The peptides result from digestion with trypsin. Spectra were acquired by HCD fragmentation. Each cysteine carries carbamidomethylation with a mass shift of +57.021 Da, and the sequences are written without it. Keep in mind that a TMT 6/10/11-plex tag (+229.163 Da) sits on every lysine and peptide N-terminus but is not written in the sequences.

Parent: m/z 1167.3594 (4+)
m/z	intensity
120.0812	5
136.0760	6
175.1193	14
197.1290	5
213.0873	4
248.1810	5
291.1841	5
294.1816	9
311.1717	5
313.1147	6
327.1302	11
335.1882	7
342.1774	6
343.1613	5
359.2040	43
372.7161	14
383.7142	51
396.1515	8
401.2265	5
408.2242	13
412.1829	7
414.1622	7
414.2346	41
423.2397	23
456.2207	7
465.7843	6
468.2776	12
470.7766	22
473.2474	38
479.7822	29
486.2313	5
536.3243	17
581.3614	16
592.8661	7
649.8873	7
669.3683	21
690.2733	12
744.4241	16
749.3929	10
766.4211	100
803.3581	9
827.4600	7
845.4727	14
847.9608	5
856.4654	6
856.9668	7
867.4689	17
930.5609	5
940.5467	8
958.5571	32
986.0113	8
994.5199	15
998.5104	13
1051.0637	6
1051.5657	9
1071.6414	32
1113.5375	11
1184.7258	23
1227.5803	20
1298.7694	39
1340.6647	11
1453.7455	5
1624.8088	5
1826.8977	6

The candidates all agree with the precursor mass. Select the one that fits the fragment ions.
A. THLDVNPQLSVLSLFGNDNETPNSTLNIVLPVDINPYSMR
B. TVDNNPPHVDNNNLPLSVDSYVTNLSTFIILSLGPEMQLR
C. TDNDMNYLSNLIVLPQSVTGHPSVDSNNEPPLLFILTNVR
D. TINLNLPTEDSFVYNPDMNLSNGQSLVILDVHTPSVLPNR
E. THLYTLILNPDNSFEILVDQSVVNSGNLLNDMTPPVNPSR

E, peptide THLYTLILNPDNSFEILVDQSVVNSGNLLNDMTPPVNPSR. b and y ions matched to peaks: 4 for A, 1 for B, 1 for C, 2 for D and 32 for E.

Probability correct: 99%
What each peak is:
m/z 175.1193: y1 +R
m/z 359.2040: y3 +PS
m/z 473.2474: y4 +N
m/z 669.3683: y6 +PV
m/z 335.1882: y6^2
m/z 766.4211: y7 +P
m/z 383.7142: y7^2
m/z 867.4689: y8 +T
m/z 998.5104: y9 +M
m/z 1113.5375: y10 +D
m/z 1227.5803: y11 +N
m/z 1340.6647: y12 +L
m/z 1453.7455: y13 +L
m/z 1624.8088: y15 +GN
m/z 468.2776: b2 +TH
m/z 581.3614: b3 +L
m/z 291.1841: b3^2
m/z 744.4241: b4 +Y
m/z 372.7161: b4^2
m/z 845.4727: b5 +T
m/z 423.2397: b5^2
m/z 958.5571: b6 +L
m/z 479.7822: b6^2
m/z 1071.6414: b7 +I
m/z 536.3243: b7^2
m/z 1184.7258: b8 +L
m/z 592.8661: b8^2
m/z 1298.7694: b9 +N
m/z 649.8873: b9^2
m/z 856.4654: b13^2
m/z 994.5199: b15^2 +FE
m/z 1051.0637: b16^2 +I
m/z 342.1774: y3-NH3
m/z 456.2207: y4-NH3
m/z 749.3929: y7-NH3
m/z 827.4600: b5-H2O
m/z 414.2346: b5-H2O^2
m/z 940.5467: b6-H2O
m/z 470.7766: b6-H2O^2
m/z 986.0113: b15-NH3^2
m/z 930.5609: a6
m/z 197.1290: PV internal
m/z 213.0873: PD internal
m/z 294.1816: PPV internal
m/z 311.1717: PVN internal
m/z 327.1302: NPD internal
m/z 343.1613: VDQ internal
m/z 408.2242: PPVN internal
m/z 414.1622: PDNS internal
m/z 690.2733: PDNSFE internal
m/z 120.0812: imm. F
m/z 136.0760: imm. Y
m/z 856.9668: b13^2 M+1
m/z 1051.5657: b16^2 M+1